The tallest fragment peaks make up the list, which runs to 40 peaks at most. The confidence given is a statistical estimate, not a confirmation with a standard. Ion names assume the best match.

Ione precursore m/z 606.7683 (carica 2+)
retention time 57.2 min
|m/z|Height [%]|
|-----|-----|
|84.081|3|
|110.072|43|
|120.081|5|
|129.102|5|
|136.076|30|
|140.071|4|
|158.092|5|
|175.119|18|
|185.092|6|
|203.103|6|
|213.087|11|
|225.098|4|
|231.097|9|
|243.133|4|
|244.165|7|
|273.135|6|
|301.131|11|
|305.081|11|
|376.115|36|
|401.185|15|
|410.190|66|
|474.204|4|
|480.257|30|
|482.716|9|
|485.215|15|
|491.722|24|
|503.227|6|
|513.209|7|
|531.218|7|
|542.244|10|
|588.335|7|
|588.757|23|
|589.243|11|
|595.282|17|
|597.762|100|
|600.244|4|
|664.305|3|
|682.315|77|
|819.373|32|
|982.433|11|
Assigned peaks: y1 +R 175.12, y4 +GTF 480.26, y5 +D 595.28, y6 +S 682.32, y7 +H 819.37, y7^2+ 410.19, y8 +Y 982.43, y8^2+ 491.72, y9^2+ +T 542.24, b2 +ET 231.10, b4 +YH 531.22, y1-NH3 158.09, y6-H2O 664.31, y7-H2O^2+ 401.19, y8-H2O^2+ 482.72, b2-H2O 213.09, b4-H2O 513.21, b5-H2O 600.24, a2 203.10, a4 503.23, precursor-H2O^2+ 597.76, internal HS 225.10, internal YH-CO 273.14, internal YH 301.13, immonium H 110.07, immonium F 120.08, immonium Y 136.08
Hits:
1. ETYHSDGTFR	99%
Modifications: none; Elemental formula: C52H73N15O19; Monoisotopic mass: 1211.5207 Da; Share of listed intensity explained: 81%; Bond coverage: 7 of 9; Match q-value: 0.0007; Neutral mass: 1211.522 Da; Order taken from the database: G7-F9

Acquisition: Proteolytic enzyme: trypsin. Instrument used: Q Exactive. Fragmentation used: HCD.